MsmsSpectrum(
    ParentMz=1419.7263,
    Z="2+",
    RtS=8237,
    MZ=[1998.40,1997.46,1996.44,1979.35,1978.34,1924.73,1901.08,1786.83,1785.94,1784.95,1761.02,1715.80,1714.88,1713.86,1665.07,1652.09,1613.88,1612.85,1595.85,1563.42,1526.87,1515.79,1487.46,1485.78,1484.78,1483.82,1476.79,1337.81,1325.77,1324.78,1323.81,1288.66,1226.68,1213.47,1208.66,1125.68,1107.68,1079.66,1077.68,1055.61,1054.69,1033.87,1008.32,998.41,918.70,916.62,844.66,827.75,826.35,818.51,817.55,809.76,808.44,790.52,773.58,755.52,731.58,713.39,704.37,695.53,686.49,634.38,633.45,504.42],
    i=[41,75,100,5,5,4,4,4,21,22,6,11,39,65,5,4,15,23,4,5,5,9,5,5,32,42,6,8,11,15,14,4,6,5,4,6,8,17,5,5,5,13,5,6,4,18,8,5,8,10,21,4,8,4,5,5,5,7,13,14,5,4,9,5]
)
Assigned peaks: 1713.86 (y14) | 1483.82 (y12) | 1714.88 (y14 iso1) | 1484.78 (y12 iso1) | 1612.85 (y13 or b16) | 1784.95 (y15) | 817.55 (y7) | 1785.94 (y15 iso1) | 916.62 (y8) | 1079.66 (y9) | 1323.81 (y11) | 1033.87 (y18²⁺) | 704.37 (y6) | 818.51 (y7 iso1) | 1515.79 (b15) | 633.45 (y5) | 844.66 (b9) | 1337.81 (b14-H2O) | 1107.68 (b12-H2O) | 1125.68 (b12) | 1054.69 (b11) | 686.49 (b7) | 773.58 (b8) | 755.52 (b8-H2O) | 504.42 (y4) | 634.38 (y5 iso1)
Best match: VLDSTGLSAPLATEC[Carbamidomethyl]PFYVLAEVETR (high)
Elemental formula: C126H200N30O42S | Monoisotopic mass: 2837.4157 Da | Share of listed intensity explained: 49% | Bonds covered: 13 of 25 | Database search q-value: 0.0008 | Source protein: FAD-binding oxidoreductase (B9G79_04805, A0A1Z3N646) | Residues the ladder does not order: V1-L7, P10-L11, T13-E14, P16-F17, V23-R26

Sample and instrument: Sample conditions: organism: Bdellovibrio bacteriovorus; material: cells; extract: sucrose gradient top fraction (soluble cytosolic proteins); method: LTQ Orbitrap Velos, CID, 120 min stepped gradient. Digestion of the proteins employed trypsin. The experiment used CID for fragmentation. Fragment m/z values are accurate only to about 0.5.